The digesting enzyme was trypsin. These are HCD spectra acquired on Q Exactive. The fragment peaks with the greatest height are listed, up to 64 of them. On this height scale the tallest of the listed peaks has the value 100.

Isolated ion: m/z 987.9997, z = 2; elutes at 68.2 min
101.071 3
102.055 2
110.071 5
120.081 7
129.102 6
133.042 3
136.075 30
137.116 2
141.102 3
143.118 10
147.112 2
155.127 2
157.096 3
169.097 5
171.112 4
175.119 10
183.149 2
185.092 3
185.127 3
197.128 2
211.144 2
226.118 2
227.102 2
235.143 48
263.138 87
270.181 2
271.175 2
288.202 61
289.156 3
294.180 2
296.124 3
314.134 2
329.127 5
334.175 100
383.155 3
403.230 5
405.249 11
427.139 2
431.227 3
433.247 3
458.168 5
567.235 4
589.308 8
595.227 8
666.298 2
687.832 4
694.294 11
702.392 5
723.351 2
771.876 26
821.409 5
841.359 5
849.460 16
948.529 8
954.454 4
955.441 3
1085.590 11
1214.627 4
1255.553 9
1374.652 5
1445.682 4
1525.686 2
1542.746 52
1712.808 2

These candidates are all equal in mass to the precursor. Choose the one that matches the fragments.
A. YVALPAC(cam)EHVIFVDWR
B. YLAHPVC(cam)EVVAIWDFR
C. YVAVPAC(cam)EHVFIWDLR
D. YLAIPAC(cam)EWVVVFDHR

Pick C, YVAVPAC(cam)EHVFIWDLR. For the b and y ions, the match counts are 4 for A, 1 for B, 19 for C and 1 for D.

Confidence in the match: 0.99
Peak identities: {"immonium E": 102.055, "immonium H": 110.071, "immonium F": 120.081, "immonium C(cam)": 133.042, "immonium Y": 136.075, "int. PA-CO": 141.102, "int. VA-CO": 143.118, "int. PA": 169.097, "int. VA": 171.112, "y1+": 175.119, "int. VP": 197.128, "a2+": 235.143, "b2+": 263.138, "int. VAV": 270.181, "y2-NH3+": 271.175, "y2+": 288.202, "int. PAC(cam)": 329.127, "b3+": 334.175, "y3+": 403.230, "a4+": 405.249, "int. C(cam)EH": 427.139, "b4+": 433.247, "int. PAC(cam)E": 458.168, "y4+": 589.308, "int. PAC(cam)EH": 595.227, "y10++": 687.832, "int. PAC(cam)EHV": 694.294, "y5+": 702.392, "y11++": 723.351, "y12++": 771.876, "y13++": 821.409, "y6+": 849.460, "y7+": 948.529, "y8+": 1085.590, "y9+": 1214.627, "y10+": 1374.652, "y11+": 1445.682, "y12+": 1542.746}